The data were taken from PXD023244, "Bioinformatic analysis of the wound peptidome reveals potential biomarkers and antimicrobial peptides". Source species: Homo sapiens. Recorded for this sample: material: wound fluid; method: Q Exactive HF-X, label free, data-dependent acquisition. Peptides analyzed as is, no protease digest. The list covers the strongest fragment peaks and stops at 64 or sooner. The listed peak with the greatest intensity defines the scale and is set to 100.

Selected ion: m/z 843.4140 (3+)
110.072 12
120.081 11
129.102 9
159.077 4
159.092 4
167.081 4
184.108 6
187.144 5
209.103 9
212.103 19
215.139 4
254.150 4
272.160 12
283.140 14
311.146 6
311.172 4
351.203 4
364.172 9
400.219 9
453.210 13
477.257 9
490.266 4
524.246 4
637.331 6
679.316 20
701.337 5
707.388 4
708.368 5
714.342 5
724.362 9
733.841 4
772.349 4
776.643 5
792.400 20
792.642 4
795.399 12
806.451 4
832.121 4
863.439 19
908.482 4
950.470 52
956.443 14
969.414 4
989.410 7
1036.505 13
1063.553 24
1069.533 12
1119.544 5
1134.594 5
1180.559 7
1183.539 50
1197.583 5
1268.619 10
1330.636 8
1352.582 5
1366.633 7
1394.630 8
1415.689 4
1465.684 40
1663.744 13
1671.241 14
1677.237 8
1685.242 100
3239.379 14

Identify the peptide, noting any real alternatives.
- LTNAVAHVDDM[Oxidation]PNALSALSDLHAH	confident, 99%

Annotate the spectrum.
110.07 immonium H
159.08 internal-SA
184.11 internal-PN-CO
187.14 a2
209.10 y2-H2O
212.10 internal-PN
215.14 b2
254.15 internal-ALS-H2O
272.16 internal-ALS
283.14 internal-PNA
311.17 b3-H2O
364.17 y3
400.22 b4
453.21 internal-SDLH
477.26 y4
679.32 y6
707.39 b7
792.40 y7
806.45 b8
863.44 y8
950.47 y9
1036.51 b10
1063.55 y10
1119.54 b11-CH4SO
1134.59 y11
1183.54 b11
1330.64 b13-CH4SO
1394.63 b13
1465.68 b14